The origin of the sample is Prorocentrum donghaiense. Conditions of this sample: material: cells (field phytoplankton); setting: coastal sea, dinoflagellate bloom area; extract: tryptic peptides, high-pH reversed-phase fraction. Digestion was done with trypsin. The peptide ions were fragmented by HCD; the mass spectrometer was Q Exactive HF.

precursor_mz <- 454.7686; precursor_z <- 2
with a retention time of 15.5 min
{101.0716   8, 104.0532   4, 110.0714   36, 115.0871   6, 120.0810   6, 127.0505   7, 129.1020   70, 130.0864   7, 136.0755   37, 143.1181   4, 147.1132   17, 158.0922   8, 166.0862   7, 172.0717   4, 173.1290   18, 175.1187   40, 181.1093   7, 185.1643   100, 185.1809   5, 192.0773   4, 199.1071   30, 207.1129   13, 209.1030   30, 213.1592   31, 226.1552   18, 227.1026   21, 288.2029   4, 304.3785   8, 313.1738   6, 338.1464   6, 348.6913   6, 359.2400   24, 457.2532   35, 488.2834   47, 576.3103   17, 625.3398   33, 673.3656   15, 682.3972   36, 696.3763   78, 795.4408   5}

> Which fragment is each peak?
y_1+: 175.12
y_2+: 288.20
y_3+: 359.24
y_4+: 488.28
y_5+: 625.34
y_5++: 313.17
y_6+: 696.38
y_6++: 348.69
y_7+: 795.44
b_2+: 213.16
y_1-NH3+: 158.09
a_2+: 185.16
AH-CO internal: 181.11
AH internal: 209.10
AHE internal: 338.15
imm(H): 110.07

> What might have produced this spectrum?
- LVAHEALR [99%]